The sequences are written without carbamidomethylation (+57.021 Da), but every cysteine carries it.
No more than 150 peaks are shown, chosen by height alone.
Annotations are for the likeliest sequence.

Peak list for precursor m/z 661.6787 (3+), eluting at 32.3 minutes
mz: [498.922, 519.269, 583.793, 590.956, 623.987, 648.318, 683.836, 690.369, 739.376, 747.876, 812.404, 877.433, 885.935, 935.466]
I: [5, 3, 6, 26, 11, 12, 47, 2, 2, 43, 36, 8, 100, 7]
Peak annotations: 885.935 -> y14++ | 683.836 -> y11++ | 747.876 -> y12++ | 812.404 -> y13++ | 590.956 -> y14+++ | 648.318 -> y10++ | 623.987 -> y15+++ | 877.433 -> y14-NH3++ | 935.466 -> y15++ | 583.793 -> y9++ | 519.269 -> y8++ | 739.376 -> y12-NH3++ | 690.369 -> y5-NH3
Top hit: LVFEKAEEMAQTFRQR - 99%
Calculated mass: 1982.0044 Da
Precursor mass error: +5.0 ppm
Backbone bonds with an ion: 8 of 15
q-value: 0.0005
Precursor neutral mass: 1982.014 Da
Order not shown by the fragments: M9-R16

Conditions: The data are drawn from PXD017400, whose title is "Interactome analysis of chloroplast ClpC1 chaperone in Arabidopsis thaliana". Species sampled: Arabidopsis thaliana. The protease here was trypsin. Spectra were acquired on Q Exactive.